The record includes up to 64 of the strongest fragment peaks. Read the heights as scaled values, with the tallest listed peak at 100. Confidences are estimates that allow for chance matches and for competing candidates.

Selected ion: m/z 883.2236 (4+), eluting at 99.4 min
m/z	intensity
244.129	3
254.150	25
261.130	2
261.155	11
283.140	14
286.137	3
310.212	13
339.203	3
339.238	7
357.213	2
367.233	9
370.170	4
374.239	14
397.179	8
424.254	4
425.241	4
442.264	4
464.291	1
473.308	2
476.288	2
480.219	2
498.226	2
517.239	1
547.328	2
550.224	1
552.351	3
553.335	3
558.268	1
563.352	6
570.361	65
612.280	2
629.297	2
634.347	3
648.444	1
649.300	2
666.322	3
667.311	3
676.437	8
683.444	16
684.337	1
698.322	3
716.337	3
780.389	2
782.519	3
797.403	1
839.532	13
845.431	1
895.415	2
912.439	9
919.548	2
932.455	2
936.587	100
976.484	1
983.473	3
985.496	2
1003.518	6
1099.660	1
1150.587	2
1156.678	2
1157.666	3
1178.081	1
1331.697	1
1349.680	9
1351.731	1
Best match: SKIFSASPNAFGAAPNANTSVIDLGYPGVLPVLNK, good
PTMs: none
Chemical formula: C161H253N41O48
Monoisotopic mass: 3528.8617 Da
Mass error: +1.0 ppm
Intensity explained: 79%
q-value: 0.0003
Observed mass: 3528.865 Da
Residues the ladder does not order: S1-F4, S5-A6, S7-A10, G12-A14, P15-L24, N34-K35
Identified fragments: 244.129 y2-NH3, 254.150 internal PGV, 261.155 y2, 283.140 internal PNA, 286.137 internal DLG, 310.212 internal VLP, 357.213 y3-NH3, 367.233 internal PGVL, 370.170 internal ASPN, 374.239 y3, 397.179 internal PNAN, 424.254 internal PVLN, 473.308 y4, 476.288 b4, 553.335 y5-NH3, 558.268 internal PNAFGA, 563.352 internal PGVLPV, 570.361 y5, 634.347 b6, 683.444 y6, 782.519 y7, 839.532 y8, 919.548 y9-NH3, 936.587 y9, 985.496 b10-H2O, 1003.518 b10, 1099.660 y10, 1150.587 b11, 1156.678 y11, 1349.680 b14

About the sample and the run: The biological material was derived from Priestia megaterium NBRC 15308 = ATCC 14581. Conditions of this sample: strain: NBRC 15308 (ATCC 14581). Proteolysis: trypsin. Spectrometer: Q Exactive.